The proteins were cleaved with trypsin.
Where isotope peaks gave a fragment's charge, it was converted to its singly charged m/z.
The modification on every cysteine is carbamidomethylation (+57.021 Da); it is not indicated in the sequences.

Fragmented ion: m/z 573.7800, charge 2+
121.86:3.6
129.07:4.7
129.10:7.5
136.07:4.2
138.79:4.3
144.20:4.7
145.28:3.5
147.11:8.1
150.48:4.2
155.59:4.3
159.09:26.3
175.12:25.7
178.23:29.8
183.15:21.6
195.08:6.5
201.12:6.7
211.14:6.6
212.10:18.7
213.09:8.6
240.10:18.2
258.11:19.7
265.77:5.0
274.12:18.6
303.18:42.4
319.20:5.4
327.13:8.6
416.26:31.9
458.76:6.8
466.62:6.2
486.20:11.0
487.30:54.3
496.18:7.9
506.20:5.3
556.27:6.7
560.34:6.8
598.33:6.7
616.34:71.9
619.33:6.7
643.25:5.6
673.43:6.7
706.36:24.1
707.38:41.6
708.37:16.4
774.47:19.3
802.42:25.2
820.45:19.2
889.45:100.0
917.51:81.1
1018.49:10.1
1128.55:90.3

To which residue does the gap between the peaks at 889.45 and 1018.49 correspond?
The gap is 129.04, which matches glutamate (E), residue mass 129.04.

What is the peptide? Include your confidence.
QESWEAIGAR
Confidence: very high

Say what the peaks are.
129.07 -> int. GA, 159.09 -> immonium W, 175.12 -> y1, 240.10 -> b2-H2O, 258.11 -> b2, 274.12 -> int. SW, 303.18 -> y3, 327.13 -> b3-H2O, 416.26 -> y4, 487.30 -> y5, 598.33 -> y6-H2O, 616.34 -> y6, 802.42 -> y7, 889.45 -> y8, 1018.49 -> y9

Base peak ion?
m/z 889.45 corresponds to y8, i.e. the last 8 residues (SWEAIGAR), charge 1+.

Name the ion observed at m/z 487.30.
m/z 487.30 is labelled y5, which refers to the last 5 residues (AIGAR), charge 1+.

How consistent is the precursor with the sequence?
The expected m/z is 573.7805, making the error -0.9 ppm.

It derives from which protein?
Phosphatase and actin regulator 4B isoform X1 (LOC118267153, A0A9R0D1N1, Spodoptera frugiperda), residues 490 to 499 (shared; other genes: 2).